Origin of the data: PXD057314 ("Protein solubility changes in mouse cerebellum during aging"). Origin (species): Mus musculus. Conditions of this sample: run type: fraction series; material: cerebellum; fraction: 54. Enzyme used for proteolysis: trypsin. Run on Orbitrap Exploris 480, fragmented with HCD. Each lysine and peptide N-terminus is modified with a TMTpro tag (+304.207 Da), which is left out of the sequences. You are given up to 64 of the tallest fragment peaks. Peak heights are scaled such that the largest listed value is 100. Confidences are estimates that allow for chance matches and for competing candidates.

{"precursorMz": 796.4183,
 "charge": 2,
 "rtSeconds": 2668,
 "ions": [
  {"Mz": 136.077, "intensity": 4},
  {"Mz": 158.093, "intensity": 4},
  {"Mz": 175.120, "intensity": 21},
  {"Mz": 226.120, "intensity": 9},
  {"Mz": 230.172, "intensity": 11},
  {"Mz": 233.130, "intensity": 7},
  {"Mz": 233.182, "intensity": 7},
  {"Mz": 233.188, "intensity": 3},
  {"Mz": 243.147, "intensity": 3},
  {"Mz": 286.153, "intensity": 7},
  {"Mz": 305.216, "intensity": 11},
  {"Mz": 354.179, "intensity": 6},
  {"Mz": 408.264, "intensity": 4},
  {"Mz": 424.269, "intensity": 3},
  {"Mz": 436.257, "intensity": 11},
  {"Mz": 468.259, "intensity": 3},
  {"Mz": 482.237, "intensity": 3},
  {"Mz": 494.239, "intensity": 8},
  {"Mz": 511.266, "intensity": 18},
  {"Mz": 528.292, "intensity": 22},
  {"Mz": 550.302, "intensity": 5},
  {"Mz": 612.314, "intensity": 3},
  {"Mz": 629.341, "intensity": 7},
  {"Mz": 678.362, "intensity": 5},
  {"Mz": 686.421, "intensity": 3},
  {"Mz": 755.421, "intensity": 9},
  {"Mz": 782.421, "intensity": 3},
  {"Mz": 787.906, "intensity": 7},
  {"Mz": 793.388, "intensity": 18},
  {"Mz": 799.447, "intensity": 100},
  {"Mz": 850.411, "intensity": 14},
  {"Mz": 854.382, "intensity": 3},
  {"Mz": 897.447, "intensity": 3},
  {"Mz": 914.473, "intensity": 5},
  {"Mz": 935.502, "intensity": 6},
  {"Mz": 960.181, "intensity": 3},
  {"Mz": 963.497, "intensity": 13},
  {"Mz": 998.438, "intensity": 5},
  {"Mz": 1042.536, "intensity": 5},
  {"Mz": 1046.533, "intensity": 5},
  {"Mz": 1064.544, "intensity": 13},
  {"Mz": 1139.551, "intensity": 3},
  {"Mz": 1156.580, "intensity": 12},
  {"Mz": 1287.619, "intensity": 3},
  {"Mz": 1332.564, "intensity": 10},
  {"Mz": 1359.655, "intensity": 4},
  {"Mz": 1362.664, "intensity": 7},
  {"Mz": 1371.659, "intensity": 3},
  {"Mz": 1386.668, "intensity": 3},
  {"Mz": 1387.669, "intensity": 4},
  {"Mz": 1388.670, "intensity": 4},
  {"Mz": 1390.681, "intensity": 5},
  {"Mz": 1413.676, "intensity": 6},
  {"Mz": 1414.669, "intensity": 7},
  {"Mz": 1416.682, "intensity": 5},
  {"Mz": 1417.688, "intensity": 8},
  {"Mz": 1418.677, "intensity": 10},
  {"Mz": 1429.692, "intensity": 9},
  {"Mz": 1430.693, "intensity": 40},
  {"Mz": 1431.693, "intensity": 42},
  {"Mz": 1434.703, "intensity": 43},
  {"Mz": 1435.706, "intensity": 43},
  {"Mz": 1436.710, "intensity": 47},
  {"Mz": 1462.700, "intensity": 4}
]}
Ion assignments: 175.12 y(1)+ | 528.29 y(4)+ | 629.34 y(5)+ | 799.45 y(7)+ | 914.47 y(8)+ | 1042.54 y(9)+ | 1156.58 y(10)+ | 436.26 b(1)+ | 550.30 b(2)+ | 678.36 b(3)+ | 793.39 b(4)+ | 850.41 b(5)+ | 963.50 b(6)+ | 1064.54 b(7)+ | 158.09 y(1)-NH3+ | 286.15 y(2)-NH3+ | 511.27 y(4)-NH3+ | 612.31 y(5)-NH3+ | 782.42 y(7)-NH3+ | 897.45 y(8)-NH3+ | 1139.55 y(10)-NH3+ | 1046.53 b(7)-H2O+ | 408.26 a(1)+ | 935.50 a(6)+ | 787.91 precursor-NH3++ | 226.12 internal-PQ | 354.18 internal-PQQ | 305.22 tag ion
Likeliest peptide: MNQDGLTPQQR
Confidence in the match: 99%
PTMs: only the fixed ones
Monoisotopic mass: 1590.8109 Da
Precursor error: +7.0 ppm
Intensity explained: 47%
Cleavages seen: 8 of 10
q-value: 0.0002